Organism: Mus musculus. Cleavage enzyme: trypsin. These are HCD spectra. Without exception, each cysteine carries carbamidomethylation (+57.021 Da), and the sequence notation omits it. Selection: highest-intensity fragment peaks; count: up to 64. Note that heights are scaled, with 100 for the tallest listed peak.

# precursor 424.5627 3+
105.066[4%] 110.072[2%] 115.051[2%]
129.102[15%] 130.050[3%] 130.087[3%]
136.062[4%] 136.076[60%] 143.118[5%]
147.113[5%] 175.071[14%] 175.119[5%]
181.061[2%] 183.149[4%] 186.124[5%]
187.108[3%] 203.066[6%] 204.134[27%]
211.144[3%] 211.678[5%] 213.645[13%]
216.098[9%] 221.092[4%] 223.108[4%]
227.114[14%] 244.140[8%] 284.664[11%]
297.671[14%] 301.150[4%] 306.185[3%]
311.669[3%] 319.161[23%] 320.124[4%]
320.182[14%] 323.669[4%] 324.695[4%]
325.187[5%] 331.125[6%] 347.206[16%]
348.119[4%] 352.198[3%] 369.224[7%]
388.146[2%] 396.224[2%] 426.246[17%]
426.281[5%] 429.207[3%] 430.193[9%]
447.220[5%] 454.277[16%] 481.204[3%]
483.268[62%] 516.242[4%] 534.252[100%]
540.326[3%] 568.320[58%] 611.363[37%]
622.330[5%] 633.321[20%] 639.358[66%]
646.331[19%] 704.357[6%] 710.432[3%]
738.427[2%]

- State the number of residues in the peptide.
  12 residues long.

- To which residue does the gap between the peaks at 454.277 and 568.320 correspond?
  Observed difference: 114.043. Matching residue: asparagine (N). Residue mass: 114.043.

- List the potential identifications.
  1) SRPLNAVSQDGK [99%]

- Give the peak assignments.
  129.102 (y1-18), 130.087 (y1-17), 147.113 (y1), 183.149 (internal PL-28), 186.124 (y2-18), 187.108 (y2-17), 204.134 (y2), 211.144 (internal PL), 216.098 (internal SQ), 227.114 (b2-17), 244.140 (b2), 284.664 (b5^2), 301.150 (y3-18), 311.669 (b6-17^2), 319.161 (y3), 320.182 (b6^2), 325.187 (internal PLN), 331.125 (internal SQD), 388.146 (internal SQDG), 396.224 (internal PLNA), 426.281 (a4), 429.207 (y4-18), 430.193 (y4-17), 447.220 (y4), 454.277 (b4), 516.242 (y5-18), 534.252 (y5), 540.326 (a5), 568.320 (b5), 611.363 (a6), 622.330 (b6-17), 633.321 (y6), 639.358 (b6), 704.357 (y7), 710.432 (a7), 738.427 (b7)

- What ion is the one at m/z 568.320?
  The peak at m/z 568.320 is b5: the first 5 residues (SRPLN), charge 1+.

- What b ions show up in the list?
  b2, b4, b5, b6 and b7.

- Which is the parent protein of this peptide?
  Y-box-binding protein 3 (Ybx3, Q9JKB3), residues 328 to 339 (not unique: other genes encoding it, 1).